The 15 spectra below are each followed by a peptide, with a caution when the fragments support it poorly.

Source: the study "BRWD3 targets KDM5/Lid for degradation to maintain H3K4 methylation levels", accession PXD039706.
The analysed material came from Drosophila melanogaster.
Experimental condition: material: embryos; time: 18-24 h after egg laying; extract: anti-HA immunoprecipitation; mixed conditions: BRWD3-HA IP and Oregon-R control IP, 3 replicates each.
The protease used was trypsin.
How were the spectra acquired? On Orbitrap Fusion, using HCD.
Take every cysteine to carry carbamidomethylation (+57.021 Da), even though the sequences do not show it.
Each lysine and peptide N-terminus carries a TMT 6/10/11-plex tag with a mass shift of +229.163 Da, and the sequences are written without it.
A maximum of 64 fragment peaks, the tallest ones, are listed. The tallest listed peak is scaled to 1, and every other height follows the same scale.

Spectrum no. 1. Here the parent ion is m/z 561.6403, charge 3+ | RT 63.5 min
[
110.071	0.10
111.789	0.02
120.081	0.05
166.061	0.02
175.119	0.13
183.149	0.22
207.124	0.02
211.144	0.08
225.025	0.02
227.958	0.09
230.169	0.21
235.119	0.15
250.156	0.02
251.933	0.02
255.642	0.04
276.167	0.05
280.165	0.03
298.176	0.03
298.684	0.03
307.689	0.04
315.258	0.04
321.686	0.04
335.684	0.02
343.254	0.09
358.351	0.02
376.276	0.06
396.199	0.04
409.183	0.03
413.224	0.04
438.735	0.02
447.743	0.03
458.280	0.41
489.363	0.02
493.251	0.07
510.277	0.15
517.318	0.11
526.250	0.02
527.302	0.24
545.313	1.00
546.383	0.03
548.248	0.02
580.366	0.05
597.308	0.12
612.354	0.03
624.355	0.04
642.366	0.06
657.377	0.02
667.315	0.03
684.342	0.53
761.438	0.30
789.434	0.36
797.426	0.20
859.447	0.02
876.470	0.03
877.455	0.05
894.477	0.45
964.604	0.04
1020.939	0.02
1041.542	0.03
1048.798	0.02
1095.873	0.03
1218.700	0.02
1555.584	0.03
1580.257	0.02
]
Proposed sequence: LDSPFPLSSPHTR
Confidence: 99%
Assigned peaks: y1 175.119, y2 276.167, y3 413.224, y4 510.277, y4^2+ 255.642, y5 597.308, y6 684.342, y7 797.426, y8 894.477, y8^2+ 447.743, y9 1041.542, b1 343.254, b2 458.280, b3 545.313, b4 642.366, b5 789.434, y3-NH3 396.199, y4-NH3 493.251, y6-NH3 667.315, y8-H2O 876.470, y8-NH3 877.455, y8-H2O^2+ 438.735, b3-H2O 527.302, b4-H2O 624.355, a1 315.258, a3 517.318, a5 761.438, internal PL-CO 183.149, internal PH-CO 207.124, internal PL 211.144, internal PH 235.119, internal PLS-H2O 280.165, internal PLS 298.176, internal SSPH 409.183, imm(H) 110.071, imm(F) 120.081, whole tag 230.169

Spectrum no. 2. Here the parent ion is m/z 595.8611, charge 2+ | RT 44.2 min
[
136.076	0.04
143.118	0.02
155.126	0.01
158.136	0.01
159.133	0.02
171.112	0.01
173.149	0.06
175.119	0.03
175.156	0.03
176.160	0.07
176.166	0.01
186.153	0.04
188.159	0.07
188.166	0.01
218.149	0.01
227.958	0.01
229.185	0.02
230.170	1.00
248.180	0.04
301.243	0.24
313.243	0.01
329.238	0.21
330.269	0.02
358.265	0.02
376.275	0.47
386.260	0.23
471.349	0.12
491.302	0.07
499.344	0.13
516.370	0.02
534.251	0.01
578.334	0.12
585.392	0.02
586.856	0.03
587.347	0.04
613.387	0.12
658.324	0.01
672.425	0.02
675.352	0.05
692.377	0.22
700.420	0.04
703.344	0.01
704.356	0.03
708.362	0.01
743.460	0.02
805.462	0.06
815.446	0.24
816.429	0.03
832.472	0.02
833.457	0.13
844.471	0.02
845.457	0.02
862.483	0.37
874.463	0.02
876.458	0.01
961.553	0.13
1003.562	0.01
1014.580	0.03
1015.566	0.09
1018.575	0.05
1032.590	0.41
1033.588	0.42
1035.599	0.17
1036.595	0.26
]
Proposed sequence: VGINSDK
Confidence: 99%
Assigned peaks: y1 376.275, y2 491.302, y3 578.334, y4 692.377, y5 805.462, y6 862.483, b1 329.238, b2 386.260, b3 499.344, b4 613.387, b5 700.420, b6 815.446, y4-NH3 675.352, y6-H2O 844.471, y6-NH3 845.457, a1 301.243, a2 358.265, a3 471.349, a4 585.392, a5 672.425, parent-H2O^2+ 586.856, parent-NH3^2+ 587.347, internal GI-CO 143.118, internal GI 171.112, whole tag 230.170

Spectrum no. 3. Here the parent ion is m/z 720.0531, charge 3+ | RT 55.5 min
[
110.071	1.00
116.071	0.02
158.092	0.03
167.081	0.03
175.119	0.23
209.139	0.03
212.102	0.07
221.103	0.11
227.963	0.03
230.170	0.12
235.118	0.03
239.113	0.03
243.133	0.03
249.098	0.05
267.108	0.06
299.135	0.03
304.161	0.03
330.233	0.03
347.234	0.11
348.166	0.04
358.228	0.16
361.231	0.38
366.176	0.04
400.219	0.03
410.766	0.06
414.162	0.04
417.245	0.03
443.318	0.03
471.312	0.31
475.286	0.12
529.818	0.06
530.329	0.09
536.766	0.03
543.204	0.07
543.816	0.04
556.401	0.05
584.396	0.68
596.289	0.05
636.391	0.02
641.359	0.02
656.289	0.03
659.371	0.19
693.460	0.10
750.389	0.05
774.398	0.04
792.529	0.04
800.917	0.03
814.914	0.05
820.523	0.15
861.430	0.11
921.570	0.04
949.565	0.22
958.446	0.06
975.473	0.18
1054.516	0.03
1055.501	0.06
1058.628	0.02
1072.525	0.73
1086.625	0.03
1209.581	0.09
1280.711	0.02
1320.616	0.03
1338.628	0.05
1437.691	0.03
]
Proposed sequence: QLLHVEHPNSDEILER
Confidence: 99%
Assigned peaks: y1 175.119, y2 304.161, y3 417.245, y4 530.329, y5 659.371, y6 774.398, y7 861.430, y8 975.473, y9 1072.525, y9^2+ 536.766, y10 1209.581, y11 1338.628, y12 1437.691, b1 358.228, b2 471.312, b3 584.396, b4^2+ 361.231, b5 820.523, b5^2+ 410.766, b6 949.565, b6^2+ 475.286, b7 1086.625, b7^2+ 543.816, b11^2+ 750.389, b12^2+ 814.914, y1-NH3 158.092, y3-NH3 400.219, y5-H2O 641.359, y8-NH3 958.446, y9-H2O 1054.516, y9-NH3 1055.501, y10-H2O^2+ 596.289, y11-H2O 1320.616, a1 330.233, a2 443.318, a3 556.401, a5 792.529, a6 921.570, a7 1058.628, internal PN 212.102, internal HP 235.118, internal EH-CO 239.113, internal EI 243.133, internal EH-H2O 249.098, internal EH 267.108, internal PNS 299.135, internal HVE-H2O 348.166, internal HVE 366.176, internal PNSD 414.162, internal PNSDE 543.204, internal PNSDEI 656.289, imm(H) 110.071, whole tag 230.170

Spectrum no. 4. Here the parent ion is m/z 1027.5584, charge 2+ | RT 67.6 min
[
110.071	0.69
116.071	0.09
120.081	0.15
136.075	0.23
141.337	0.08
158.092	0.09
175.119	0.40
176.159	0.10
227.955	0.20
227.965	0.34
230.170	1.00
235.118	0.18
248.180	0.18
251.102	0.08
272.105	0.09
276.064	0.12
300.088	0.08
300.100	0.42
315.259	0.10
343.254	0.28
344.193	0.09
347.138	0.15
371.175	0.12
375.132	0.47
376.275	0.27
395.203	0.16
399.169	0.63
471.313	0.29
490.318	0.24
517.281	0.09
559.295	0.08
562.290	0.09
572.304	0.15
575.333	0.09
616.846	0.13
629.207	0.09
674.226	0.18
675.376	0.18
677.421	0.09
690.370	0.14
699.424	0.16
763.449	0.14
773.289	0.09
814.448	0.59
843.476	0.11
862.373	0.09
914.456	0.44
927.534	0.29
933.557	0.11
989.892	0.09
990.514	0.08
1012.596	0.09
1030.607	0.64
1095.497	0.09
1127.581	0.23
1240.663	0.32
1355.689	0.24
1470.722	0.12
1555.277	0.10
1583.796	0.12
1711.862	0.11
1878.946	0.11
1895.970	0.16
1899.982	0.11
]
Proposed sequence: LQLDDIHSVEIVGGSSR
Confidence: 99%
Assigned peaks: y1 175.119, y6 562.290, y7 675.376, y10 990.514, y11 1127.581, y12 1240.663, y13 1355.689, y14 1470.722, y15 1583.796, y16 1711.862, b1 343.254, b2 471.313, b4 699.424, b5 814.448, b6 927.534, b10^2+ 690.370, y1-NH3 158.092, b9-H2O^2+ 616.846, a1 315.259, imm(H) 110.071, whole tag 230.170

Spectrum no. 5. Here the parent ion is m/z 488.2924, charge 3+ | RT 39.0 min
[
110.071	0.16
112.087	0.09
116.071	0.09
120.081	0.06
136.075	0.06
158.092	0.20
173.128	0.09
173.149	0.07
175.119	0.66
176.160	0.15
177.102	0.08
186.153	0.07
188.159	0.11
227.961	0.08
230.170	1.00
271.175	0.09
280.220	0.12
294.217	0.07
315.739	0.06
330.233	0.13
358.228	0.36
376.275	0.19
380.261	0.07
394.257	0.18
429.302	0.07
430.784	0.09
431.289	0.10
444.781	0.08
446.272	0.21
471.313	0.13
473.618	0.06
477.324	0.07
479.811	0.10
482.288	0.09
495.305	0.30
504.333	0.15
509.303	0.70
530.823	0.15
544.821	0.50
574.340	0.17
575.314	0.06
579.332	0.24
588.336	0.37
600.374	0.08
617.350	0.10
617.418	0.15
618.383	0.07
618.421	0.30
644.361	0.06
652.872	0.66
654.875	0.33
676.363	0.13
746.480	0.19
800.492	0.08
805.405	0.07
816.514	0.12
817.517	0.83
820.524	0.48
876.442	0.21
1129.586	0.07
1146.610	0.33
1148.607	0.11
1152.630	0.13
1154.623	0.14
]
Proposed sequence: KAETEASLR
Confidence: 99%
Assigned peaks: y1 175.119, y4 446.272, y5 575.314, y6 676.363, y7 805.405, y8 876.442, b1^2+ 294.217, b3^2+ 394.257, b4^2+ 444.781, b5^2+ 509.303, b6^2+ 544.821, b7^2+ 588.336, y1-NH3 158.092, y2-NH3 271.175, b7-H2O^2+ 579.332, parent-H2O^3+ 482.288, imm(R-NH3) 112.087, whole tag 230.170

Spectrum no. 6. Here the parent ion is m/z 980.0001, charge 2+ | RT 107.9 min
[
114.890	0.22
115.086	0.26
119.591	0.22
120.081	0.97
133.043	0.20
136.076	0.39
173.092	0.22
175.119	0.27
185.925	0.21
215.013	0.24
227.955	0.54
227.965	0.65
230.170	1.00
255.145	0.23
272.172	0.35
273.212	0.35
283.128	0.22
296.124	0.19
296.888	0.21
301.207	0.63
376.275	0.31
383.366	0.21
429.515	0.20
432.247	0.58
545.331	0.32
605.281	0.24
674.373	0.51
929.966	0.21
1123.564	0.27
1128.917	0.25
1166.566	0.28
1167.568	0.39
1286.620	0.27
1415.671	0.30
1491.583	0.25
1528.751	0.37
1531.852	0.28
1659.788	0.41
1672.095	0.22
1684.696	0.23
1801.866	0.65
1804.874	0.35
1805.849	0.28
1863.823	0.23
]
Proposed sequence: AMLEYAEEFFQVPR
Confidence: 99%
Assigned peaks: y1 175.119, y2 272.172, b1 301.207, b2 432.247, b3 545.331, b4 674.373, b8 1166.566, y2-NH3 255.145, a1 273.212, imm(F) 120.081, imm(Y) 136.076, whole tag 230.170, b8 isotope 1167.568

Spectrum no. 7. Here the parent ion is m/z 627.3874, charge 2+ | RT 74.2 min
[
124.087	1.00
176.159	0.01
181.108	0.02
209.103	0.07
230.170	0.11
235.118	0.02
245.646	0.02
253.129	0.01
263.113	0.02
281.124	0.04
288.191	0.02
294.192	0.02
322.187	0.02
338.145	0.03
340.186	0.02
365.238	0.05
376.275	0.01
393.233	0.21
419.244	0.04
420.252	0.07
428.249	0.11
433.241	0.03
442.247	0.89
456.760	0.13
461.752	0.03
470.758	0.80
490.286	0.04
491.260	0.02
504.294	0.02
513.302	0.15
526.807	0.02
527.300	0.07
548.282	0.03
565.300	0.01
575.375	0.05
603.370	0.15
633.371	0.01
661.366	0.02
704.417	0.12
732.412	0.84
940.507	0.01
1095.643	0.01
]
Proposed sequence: GMFISIK
Confidence: 90%
Assigned peaks: y1 376.275, b3 565.300, whole tag 230.170

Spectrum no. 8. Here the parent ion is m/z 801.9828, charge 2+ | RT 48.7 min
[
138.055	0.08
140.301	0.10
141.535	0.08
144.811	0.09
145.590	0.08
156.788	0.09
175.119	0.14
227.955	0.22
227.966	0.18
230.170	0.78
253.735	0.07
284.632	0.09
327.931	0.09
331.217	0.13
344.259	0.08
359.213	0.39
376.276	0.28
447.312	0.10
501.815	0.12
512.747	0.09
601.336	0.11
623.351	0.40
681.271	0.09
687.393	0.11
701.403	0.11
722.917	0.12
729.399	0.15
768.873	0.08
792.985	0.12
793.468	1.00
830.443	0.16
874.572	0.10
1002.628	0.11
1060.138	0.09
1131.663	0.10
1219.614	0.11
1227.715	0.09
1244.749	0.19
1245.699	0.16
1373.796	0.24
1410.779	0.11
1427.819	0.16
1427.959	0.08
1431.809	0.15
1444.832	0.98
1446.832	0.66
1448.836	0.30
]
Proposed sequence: ELEQTIQRK
Confidence: 99%
Assigned peaks: y1 376.276, y5 874.572, y6 1002.628, y6^2+ 501.815, y7 1131.663, y8 1244.749, b1 359.213, b3 601.336, b4 729.399, b5 830.443, y8-NH3 1227.715, a1 331.217, a4 701.403, parent-H2O^2+ 792.985, parent-NH3^2+ 793.468, whole tag 230.170

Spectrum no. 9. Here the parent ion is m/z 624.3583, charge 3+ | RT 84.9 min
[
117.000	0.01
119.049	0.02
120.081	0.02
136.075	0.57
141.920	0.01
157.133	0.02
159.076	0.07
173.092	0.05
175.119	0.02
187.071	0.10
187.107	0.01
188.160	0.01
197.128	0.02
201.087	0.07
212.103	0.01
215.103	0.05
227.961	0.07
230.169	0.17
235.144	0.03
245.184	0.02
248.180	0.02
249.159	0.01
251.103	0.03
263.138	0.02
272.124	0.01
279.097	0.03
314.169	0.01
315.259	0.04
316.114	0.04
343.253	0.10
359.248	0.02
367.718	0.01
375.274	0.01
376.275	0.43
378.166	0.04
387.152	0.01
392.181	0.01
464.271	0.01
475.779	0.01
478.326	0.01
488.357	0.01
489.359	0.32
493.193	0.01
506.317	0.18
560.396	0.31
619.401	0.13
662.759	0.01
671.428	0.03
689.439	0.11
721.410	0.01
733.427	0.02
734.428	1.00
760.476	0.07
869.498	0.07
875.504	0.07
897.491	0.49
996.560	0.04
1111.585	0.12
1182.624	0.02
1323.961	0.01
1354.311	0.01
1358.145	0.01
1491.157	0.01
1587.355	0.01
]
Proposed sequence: IYIDYVDAEALK
Confidence: 99%
Assigned peaks: y1 376.275, y2 489.359, y2^2+ 245.184, y3 560.396, y4 689.439, y5 760.476, y6 875.504, b1 343.253, b2 506.317, b3 619.401, b4 734.428, b5 897.491, b6 996.560, b7 1111.585, b8 1182.624, y1-NH3 359.248, y4-H2O 671.428, a1 315.259, a2 478.326, a5 869.498, internal DA-CO 159.076, internal AE-CO 173.092, internal DA 187.071, internal VD-CO 187.107, internal AE 201.087, internal VD 215.103, internal YV-CO 235.144, internal DY-CO 251.103, internal YV 263.138, internal AEA 272.124, internal DY 279.097, internal EAL 314.169, internal DAE 316.114, internal DYV 378.166, internal DAEA 387.152, internal YID 392.181, internal DYVD 493.193, imm(Y) 136.075, whole tag 230.169

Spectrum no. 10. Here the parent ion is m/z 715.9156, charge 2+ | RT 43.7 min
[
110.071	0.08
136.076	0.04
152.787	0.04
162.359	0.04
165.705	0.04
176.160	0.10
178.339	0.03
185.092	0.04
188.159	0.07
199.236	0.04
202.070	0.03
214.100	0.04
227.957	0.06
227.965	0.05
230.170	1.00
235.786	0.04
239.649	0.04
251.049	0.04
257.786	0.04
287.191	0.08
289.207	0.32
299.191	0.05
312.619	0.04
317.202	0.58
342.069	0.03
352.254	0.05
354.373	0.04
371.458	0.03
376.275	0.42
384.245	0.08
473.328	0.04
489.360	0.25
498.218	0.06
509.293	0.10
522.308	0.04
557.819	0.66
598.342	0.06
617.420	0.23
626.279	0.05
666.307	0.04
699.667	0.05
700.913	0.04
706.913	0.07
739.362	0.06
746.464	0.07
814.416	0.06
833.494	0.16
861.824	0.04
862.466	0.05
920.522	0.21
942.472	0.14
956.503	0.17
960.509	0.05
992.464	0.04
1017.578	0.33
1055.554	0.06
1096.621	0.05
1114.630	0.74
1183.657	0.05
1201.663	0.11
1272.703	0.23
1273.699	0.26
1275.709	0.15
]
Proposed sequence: SPPSSEQLK
Confidence: 99%
Assigned peaks: y1 376.275, y2 489.360, y3 617.420, y4 746.464, y5 833.494, y6 920.522, y7 1017.578, y7^2+ 509.293, y8 1114.630, y8^2+ 557.819, b1 317.202, b4 598.342, b6 814.416, b7 942.472, b8 1055.554, y8-H2O 1096.621, a1 289.207, parent-H2O^2+ 706.913, internal PS 185.092, internal PPSSE 498.218, internal PPSSEQ 626.279, whole tag 230.170

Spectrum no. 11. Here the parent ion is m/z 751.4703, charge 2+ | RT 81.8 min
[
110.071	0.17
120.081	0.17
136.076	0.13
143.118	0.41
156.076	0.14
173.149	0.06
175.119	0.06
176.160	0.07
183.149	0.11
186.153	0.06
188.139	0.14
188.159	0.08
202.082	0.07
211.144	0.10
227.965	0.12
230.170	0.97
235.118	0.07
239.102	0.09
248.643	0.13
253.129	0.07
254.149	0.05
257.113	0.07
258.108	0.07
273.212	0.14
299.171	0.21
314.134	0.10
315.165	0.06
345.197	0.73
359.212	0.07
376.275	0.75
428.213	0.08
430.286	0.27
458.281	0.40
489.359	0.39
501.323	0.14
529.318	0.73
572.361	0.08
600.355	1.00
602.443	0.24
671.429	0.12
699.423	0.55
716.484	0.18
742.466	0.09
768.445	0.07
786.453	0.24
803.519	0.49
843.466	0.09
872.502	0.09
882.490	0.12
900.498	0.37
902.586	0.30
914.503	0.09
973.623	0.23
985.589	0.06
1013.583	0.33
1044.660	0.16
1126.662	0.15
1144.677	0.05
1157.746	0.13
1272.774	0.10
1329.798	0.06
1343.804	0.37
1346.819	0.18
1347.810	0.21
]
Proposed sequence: DLAAVSNLLK
Confidence: 99%
Assigned peaks: y1 376.275, y2 489.359, y3 602.443, y4 716.484, y5 803.519, y6 902.586, y7 973.623, y8 1044.660, y9 1157.746, b1 345.197, b2 458.281, b3 529.318, b4 600.355, b5 699.423, b6 786.453, b7 900.498, b8 1013.583, b9 1126.662, b6-H2O 768.445, b7-H2O 882.490, a2 430.286, a3 501.323, a4 572.361, a5 671.429, a7 872.502, a8 985.589, parent-H2O^2+ 742.466, internal SN 202.082, internal SNL 315.165, whole tag 230.170

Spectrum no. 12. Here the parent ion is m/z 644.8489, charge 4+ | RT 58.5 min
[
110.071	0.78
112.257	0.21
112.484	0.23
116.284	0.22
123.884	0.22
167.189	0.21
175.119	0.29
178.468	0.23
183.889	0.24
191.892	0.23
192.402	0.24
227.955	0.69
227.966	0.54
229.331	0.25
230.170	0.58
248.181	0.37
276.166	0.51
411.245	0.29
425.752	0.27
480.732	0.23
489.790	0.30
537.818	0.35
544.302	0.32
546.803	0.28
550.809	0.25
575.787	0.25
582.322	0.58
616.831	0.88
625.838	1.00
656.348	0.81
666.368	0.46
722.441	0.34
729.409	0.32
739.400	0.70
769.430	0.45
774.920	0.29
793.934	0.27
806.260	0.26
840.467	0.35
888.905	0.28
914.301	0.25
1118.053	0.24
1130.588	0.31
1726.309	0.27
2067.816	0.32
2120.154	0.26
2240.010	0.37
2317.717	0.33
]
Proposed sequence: ELIHQQNASVAGASTALSGLHSR
Confidence: 99%
Assigned peaks: y1 175.119, y6 656.348, y7 769.430, y8 840.467, b4 722.441, b5^2+ 425.752, b7^2+ 546.803, b8^2+ 582.322, b9^2+ 625.838, b12^2+ 739.400, b13^2+ 774.920, b9-H2O^2+ 616.831, b10-H2O^2+ 666.368, imm(H) 110.071, whole tag 230.170

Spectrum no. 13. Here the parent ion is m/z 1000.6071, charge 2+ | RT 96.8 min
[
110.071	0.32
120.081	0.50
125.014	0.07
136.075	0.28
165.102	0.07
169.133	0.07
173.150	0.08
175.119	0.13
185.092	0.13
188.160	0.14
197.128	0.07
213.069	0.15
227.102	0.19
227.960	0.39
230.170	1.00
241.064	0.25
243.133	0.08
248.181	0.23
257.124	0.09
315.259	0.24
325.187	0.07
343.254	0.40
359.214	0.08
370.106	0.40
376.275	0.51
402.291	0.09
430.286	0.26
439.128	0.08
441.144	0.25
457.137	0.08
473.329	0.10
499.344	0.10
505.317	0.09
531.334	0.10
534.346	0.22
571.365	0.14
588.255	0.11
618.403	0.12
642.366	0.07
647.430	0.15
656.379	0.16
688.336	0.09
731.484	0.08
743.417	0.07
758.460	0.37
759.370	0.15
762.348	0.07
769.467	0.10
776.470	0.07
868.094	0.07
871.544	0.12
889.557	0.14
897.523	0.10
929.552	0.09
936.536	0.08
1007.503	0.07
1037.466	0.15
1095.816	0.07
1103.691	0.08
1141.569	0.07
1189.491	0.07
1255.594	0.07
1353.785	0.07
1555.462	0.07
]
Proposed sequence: LSPELQTLLEISAK
Confidence: 99%
Assigned peaks: y1 376.275, y3 534.346, y4 647.430, y5 776.470, y6 889.557, y8 1103.691, b1 343.254, b2 430.286, b4 656.379, b5 769.467, b6 897.523, b10 1353.785, y5-H2O 758.460, y6-H2O 871.544, a1 315.259, a2 402.291, a3 499.344, whole tag 230.170

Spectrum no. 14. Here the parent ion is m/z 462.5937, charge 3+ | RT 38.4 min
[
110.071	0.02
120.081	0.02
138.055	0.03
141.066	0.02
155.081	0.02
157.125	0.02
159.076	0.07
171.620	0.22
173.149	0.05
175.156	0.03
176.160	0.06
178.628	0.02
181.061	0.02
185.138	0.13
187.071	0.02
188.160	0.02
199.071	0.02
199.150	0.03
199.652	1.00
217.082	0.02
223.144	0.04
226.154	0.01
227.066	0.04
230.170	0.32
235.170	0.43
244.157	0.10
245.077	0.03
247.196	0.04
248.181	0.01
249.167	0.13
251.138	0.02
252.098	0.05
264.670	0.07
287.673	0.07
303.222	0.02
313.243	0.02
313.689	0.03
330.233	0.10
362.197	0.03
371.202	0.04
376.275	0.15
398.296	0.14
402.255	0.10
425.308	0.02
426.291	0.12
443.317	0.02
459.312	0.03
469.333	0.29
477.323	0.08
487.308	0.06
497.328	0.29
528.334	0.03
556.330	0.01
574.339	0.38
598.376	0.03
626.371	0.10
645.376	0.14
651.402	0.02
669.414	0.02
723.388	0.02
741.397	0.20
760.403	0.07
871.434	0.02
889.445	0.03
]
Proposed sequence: DLPADSVQRR
Confidence: 60%
Assigned peaks: y5 645.376, y6 760.403, b4 626.371, b5 741.397, b5-H2O 723.388, a4 598.376, whole tag 230.170

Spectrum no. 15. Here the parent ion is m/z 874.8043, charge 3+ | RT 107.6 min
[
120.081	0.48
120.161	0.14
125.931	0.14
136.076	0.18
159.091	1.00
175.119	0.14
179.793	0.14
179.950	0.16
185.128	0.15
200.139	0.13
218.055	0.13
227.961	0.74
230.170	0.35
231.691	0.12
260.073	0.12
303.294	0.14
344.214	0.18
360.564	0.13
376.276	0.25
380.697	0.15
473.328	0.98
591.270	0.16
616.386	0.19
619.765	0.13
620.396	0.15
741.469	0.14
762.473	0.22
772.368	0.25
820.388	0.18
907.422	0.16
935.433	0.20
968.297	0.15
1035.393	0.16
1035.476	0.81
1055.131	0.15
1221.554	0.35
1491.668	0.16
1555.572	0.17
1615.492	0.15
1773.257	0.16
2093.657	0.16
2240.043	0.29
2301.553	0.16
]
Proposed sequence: GTSSEESQWWLNILAAFPK
Confidence: 90%
Assigned peaks: y1 376.276, y2 473.328, y3 620.396, y5 762.473, b6 820.388, b7 907.422, b8 1035.476, b9 1221.554, internal LA 185.128, imm(F) 120.081, imm(W) 159.091, whole tag 230.170